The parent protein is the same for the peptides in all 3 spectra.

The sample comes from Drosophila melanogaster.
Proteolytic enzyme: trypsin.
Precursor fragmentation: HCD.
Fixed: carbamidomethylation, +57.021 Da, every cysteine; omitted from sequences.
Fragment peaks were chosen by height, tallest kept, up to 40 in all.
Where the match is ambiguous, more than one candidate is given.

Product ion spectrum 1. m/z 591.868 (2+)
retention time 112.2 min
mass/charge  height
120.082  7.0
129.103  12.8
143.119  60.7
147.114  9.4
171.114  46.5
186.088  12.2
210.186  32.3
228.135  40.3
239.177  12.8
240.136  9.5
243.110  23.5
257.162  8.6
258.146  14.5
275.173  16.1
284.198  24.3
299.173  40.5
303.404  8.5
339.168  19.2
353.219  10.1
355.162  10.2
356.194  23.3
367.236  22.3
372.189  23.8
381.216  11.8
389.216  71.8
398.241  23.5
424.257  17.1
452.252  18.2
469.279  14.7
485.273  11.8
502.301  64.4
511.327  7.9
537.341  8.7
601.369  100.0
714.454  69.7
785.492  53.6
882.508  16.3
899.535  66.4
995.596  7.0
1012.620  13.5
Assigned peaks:
147.114  y1 +K
275.173  y2 +Q
389.216  y3 +N
502.301  y4 +I
601.369  y5 +V
714.454  y6 +I
785.492  y7 +A
899.535  y8 +N
1012.620  y9 +L
171.114  b2 +GL
284.198  b3 +L
398.241  b4 +N
469.279  b5 +A
129.103  y1-H2O
257.162  y2-H2O
258.146  y2-NH3
372.189  y3-NH3
485.273  y4-NH3
882.508  y8-NH3
995.596  y9-NH3
381.216  b4-NH3
452.252  b5-NH3
143.119  a2
186.088  int(NA)
228.135  int(LN)
243.110  int(NQ)
299.173  int(LNA)
356.194  int(INQ)
Possible identities:
#1 GLLNAIVINQK - confident, 99%

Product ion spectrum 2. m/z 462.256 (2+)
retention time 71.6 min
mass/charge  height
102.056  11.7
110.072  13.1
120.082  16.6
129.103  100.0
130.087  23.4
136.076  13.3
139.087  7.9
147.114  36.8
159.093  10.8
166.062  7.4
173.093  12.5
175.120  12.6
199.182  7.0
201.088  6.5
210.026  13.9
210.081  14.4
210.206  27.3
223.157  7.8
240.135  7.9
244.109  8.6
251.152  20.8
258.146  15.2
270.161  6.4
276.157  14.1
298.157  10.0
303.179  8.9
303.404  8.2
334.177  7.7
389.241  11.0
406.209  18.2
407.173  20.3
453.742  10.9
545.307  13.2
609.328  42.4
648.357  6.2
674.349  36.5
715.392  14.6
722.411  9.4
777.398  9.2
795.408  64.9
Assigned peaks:
147.114  y1 +K
276.157  y2 +E
389.241  y3 +L
609.328  y5 +GY
795.408  y6 +W
648.357  b5
777.398  b6 +E
129.103  y1-H2O
130.087  y1-NH3
258.146  y2-H2O
298.157  b2-NH3
453.742  precursor-NH3++
334.177  int(GYL)
407.173  int(WGY)
102.056  imm(E)
136.076  imm(Y)
159.093  imm(W)
Possible identities:
#1 KWGYLEK - confident, 99%

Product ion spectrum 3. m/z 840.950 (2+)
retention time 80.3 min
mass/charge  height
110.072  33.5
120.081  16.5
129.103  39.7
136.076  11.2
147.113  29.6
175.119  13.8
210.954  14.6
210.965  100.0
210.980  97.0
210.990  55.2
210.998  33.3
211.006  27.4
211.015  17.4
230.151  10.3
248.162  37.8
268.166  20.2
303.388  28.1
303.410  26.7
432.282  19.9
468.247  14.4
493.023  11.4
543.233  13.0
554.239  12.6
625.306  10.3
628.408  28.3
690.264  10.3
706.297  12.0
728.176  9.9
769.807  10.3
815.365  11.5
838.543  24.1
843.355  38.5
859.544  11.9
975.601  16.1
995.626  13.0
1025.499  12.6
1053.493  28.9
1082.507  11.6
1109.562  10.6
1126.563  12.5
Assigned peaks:
147.113  y1 +K
248.162  y2 +T
432.282  y4 +AL
628.408  y6 +PV
838.543  y8 +PL
975.601  y9 +H
543.233  b5
706.297  b6 +Y
843.355  b7 +H
1053.493  b9 +PL
625.306  b11++ +PV
129.103  y1-H2O
230.151  y2-H2O
815.365  a7
1025.499  a9
268.166  int(PVA)
110.072  imm(H)
136.076  imm(Y)
Possible identities:
#1 YGAHNYHPLPVALTK - confident, 99%

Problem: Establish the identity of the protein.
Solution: Ornithine aminotransferase, mitochondrial (Oat, Q9VW26).

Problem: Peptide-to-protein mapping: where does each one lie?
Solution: YGAHNYHPLPVALTK (44-58), KWGYLEK (149-155), GLLNAIVINQK (369-379).

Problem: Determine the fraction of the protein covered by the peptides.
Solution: The covered part amounts to 33 of 431 residues (8%).